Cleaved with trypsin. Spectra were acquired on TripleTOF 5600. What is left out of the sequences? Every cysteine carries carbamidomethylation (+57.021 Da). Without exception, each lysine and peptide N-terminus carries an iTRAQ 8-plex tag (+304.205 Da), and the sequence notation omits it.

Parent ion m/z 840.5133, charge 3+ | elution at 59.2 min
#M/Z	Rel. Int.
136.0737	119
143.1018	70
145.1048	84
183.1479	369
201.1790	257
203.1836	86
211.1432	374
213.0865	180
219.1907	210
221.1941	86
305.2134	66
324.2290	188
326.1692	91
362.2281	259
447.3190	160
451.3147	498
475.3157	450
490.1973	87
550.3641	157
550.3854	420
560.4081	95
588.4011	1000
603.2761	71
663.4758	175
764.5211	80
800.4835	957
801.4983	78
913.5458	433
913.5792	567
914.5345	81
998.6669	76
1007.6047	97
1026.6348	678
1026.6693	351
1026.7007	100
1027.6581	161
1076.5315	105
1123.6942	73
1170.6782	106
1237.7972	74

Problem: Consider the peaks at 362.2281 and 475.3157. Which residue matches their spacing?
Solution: Observed 113.0876, residue mass 113.0841, matched to leucine or isoleucine (L/I).

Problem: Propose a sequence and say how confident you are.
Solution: {"GLLPDLLPLLYDQTIVK": 0.90, "GLLPDLLPLIYDQTIVK": 0.10}
The I/L forms fit the peaks equally well.

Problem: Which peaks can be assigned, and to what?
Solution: 451.31 (y(1)) | 550.39 (y(2)) | 663.48 (y(3)) | 764.52 (y(4)) | 1007.60 (y(6)) | 1170.68 (y(7)) | 362.23 (b(1)) | 475.32 (b(2)) | 588.40 (b(3)) | 800.48 (b(5)) | 913.58 (b(6)) | 1026.63 (b(7)) | 1123.69 (b(8)) | 447.32 (a(2)) | 560.41 (a(3)) | 183.15 (LP-CO internal) | 211.14 (LP internal) | 213.09 (PD internal) | 324.23 (LLP internal) | 326.17 (LPD internal) | 136.07 (immonium Y) | 305.21 (tag ion)

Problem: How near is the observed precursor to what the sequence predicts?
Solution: The calculated value is m/z 840.5151, and the resulting error is -2.2 ppm.

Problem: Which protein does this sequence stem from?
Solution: Cullin-associated NEDD8-dissociated protein 1 (Ahy_A01g000611, A0A445EL13), residues 1041 to 1057 (shared; other genes: 2).

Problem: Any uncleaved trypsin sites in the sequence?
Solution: No site was missed.

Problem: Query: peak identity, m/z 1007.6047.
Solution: m/z 1007.6047 = y(6); the last 6 residues (DQTIVK), charge 1+.